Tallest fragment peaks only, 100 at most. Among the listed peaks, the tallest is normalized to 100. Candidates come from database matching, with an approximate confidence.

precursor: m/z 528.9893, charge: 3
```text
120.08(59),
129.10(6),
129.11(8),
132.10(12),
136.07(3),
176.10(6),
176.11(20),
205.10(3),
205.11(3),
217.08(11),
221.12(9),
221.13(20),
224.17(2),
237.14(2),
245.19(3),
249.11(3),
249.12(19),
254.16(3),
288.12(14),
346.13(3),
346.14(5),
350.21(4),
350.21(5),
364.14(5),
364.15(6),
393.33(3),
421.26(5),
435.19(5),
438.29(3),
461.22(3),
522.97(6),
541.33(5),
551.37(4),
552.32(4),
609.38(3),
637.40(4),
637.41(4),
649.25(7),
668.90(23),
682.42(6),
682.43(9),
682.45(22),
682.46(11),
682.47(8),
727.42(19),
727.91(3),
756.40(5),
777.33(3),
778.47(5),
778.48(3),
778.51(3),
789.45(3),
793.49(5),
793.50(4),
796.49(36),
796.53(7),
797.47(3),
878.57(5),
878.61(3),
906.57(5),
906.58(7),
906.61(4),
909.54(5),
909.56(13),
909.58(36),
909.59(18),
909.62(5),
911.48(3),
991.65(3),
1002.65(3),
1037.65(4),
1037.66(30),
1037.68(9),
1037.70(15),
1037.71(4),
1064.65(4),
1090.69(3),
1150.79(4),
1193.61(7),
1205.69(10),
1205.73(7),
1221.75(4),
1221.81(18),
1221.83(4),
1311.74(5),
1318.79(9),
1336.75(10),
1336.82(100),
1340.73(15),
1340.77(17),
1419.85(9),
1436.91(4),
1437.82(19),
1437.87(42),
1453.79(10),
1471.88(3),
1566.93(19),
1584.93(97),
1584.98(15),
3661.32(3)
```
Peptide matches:
1. FTDAIKLNPRLAIL (very high)
PTMs: none
Precursor error: +3.9 ppm
Explained intensity: 40%
Residues whose order the peaks leave open: P9-A12
Assigned peaks: {"120.08": "imm F", "132.10": "y1", "221.13": "a2", "249.12": "b2", "288.12": "TDA internal", "346.14": "b3-H2O", "364.15": "b3", "435.19": "b4", "551.37": "PRLAI internal", "682.46": "y6", "727.42": "b13(2+)", "789.45": "b7", "796.49": "y7", "909.59": "y8", "1037.68": "y9", "1221.81": "y11", "1336.82": "y12", "1340.77": "b12", "1419.85": "y13-H2O", "1437.87": "y13"}

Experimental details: Sample source (organism): Homo sapiens. Experimental condition: run type: fraction series; strain: IHW09061; material: HLA-homozygous B lymphoblastoid cells; medium: RPMI with 15% fetal bovine serum and sodium pyruvate; extract: HLA-DQ-bound peptides (SPVL3 antibody affinity eluate); fraction: RP-HPLC fraction 24. Peptides analyzed as is, no protease digest. The peptides were measured on TripleTOF 5600.